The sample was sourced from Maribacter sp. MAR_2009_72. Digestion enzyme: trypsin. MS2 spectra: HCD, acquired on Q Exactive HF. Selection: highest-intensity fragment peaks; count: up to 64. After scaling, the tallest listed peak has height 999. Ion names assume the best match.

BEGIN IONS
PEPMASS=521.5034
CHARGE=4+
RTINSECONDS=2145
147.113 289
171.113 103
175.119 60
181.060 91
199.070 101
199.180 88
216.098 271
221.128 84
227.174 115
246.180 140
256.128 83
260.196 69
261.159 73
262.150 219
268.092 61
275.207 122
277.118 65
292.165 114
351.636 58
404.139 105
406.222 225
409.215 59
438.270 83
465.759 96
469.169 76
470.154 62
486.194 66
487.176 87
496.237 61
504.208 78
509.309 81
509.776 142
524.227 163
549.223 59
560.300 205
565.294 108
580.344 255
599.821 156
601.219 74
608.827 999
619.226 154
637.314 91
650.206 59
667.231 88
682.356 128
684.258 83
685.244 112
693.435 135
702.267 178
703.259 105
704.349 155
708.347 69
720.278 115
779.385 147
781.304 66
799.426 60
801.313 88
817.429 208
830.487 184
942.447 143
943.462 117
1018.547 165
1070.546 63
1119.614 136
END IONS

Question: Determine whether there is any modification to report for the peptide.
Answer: No, there is none to report.

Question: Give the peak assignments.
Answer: y(1) 147.113, y(2) 275.207, y(3) 438.270, y(4) 509.309, y(5) 580.344, y(6) 693.435, y(7) 830.487, y(9) 1018.547, y(9) 2+ 509.776, y(10) 2+ 560.300, y(11) 2+ 608.827, y(11) 3+ 406.222, y(12) 2+ 682.356, b(2) 216.098, b(5) 504.208, b(6) 619.226, b(7) 720.278, y(11)-H2O 2+ 599.821, b(2)-NH3 199.070, b(5)-H2O 486.194, b(5)-NH3 487.176, b(6)-H2O 601.219, b(7)-H2O 702.267, b(7)-NH3 703.259, int(PTG) 256.128, int(YK) 292.165, int(SSND) 404.139, int(PTGMH) 524.227, int(PTGMHI) 637.314

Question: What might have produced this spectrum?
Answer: SQSSNDTFPTGMHIAAYKK
Certainty: 99%

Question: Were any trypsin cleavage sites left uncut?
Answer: Number missed: 1, directly after K18.

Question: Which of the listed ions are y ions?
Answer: y1, y2, y3, y4, y5, y6, y7, y9, y10, y11 and y12.